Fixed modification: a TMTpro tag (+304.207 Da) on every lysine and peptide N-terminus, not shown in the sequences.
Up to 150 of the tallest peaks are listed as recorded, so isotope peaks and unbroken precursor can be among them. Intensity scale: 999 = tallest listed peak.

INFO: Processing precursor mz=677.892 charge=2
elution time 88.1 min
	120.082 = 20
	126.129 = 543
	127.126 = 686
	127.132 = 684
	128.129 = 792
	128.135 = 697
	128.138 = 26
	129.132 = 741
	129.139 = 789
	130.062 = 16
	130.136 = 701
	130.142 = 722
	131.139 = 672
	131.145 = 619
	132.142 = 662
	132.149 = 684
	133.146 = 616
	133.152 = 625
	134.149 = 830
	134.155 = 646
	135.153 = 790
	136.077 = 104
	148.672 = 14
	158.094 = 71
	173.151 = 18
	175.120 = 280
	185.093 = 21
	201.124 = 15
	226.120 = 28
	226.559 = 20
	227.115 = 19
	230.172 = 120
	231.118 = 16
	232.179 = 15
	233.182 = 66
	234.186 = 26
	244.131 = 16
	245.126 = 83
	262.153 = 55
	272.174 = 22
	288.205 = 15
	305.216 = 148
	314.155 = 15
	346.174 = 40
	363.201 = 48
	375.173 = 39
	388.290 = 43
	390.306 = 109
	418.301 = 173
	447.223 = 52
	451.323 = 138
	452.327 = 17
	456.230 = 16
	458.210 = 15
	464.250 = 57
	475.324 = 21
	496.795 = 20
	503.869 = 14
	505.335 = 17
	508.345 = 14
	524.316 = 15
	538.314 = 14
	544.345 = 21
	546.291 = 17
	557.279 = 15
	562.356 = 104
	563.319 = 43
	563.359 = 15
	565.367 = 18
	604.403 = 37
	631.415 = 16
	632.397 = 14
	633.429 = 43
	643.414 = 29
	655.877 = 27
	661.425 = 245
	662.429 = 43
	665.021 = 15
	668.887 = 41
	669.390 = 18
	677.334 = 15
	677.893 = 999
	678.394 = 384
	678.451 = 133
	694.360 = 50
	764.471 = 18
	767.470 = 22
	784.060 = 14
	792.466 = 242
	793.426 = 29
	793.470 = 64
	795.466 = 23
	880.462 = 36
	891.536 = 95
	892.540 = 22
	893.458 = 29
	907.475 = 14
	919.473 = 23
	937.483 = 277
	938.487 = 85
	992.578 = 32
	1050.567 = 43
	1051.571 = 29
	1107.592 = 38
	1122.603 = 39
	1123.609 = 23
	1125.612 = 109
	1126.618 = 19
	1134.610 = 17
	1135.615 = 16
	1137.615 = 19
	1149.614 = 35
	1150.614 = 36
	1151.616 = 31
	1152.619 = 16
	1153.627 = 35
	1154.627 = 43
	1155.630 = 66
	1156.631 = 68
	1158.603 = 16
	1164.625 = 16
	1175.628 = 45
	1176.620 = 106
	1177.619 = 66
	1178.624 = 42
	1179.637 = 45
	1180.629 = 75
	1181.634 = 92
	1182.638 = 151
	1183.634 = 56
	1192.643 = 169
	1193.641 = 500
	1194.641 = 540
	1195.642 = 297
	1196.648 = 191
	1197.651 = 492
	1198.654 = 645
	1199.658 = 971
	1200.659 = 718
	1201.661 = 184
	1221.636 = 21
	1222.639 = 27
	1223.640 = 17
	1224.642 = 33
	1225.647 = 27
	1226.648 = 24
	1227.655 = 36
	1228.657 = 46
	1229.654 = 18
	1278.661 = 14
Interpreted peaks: 175.120 y1 +R, 262.153 y2 +S, 363.201 y3 +T, 464.250 y4 +T, 563.319 y5 +V, 694.360 y6 +M, 793.426 y7 +V, 880.462 y8 +S, 937.483 y9 +G, 418.301 b1 +I, 475.324 b2 +G, 562.356 b3 +S, 661.425 b4 +V, 792.466 b5 +M, 891.536 b6 +V, 992.578 b7 +T, 158.094 y1-NH3, 245.126 y2-NH3, 346.174 y3-NH3, 447.223 y4-NH3, 546.291 y5-NH3, 919.473 y9-H2O, 544.345 b3-H2O, 643.414 b4-H2O, 390.306 a1, 633.429 a4, 764.471 a5, 668.887 precursor-H2O++, 677.893 precursor++, 226.120 GSV-H2O internal, 244.131 GSV internal, 375.173 GSVM internal, 305.216 tag ion, 126.129 tag reporter, 127.126 tag reporter, 127.132 tag reporter, 128.129 tag reporter, 128.135 tag reporter, 128.138 tag reporter, 129.132 tag reporter, 129.139 tag reporter, 130.136 tag reporter, 130.142 tag reporter, 131.139 tag reporter, 131.145 tag reporter, 132.142 tag reporter, 132.149 tag reporter, 133.146 tag reporter, 133.152 tag reporter, 134.149 tag reporter, 134.155 tag reporter, 135.153 tag reporter, 563.359 b3 isotope, 662.429 b4 isotope, 669.390 precursor-H2O++ isotope, 678.394 precursor++ isotope, 793.470 b5 isotope, 892.540 b6 isotope, 938.487 y9 isotope
Likeliest peptide: IGSVMVTTSR, 99%
PTMs: only the fixed ones; Elemental formula: C51[13C]7H104N14[15N]2O18S; Calculated mass: 1353.7611 Da; Matched intensity: 69%; Bonds covered: 9 of 9; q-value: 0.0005; Protein match: Late secretory pathway protein AVL9 homolog (Avl9, Q80U56); Organism: Mus musculus; Precursor neutral mass: 1353.769 Da; Order taken from the database: none

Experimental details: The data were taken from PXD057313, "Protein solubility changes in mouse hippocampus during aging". Source species: Mus musculus. Experimental condition: run type: fraction series; material: hippocampus; fraction: 9. Cleavage enzyme: trypsin. Note that the data were acquired on Orbitrap Exploris 480 with HCD fragmentation.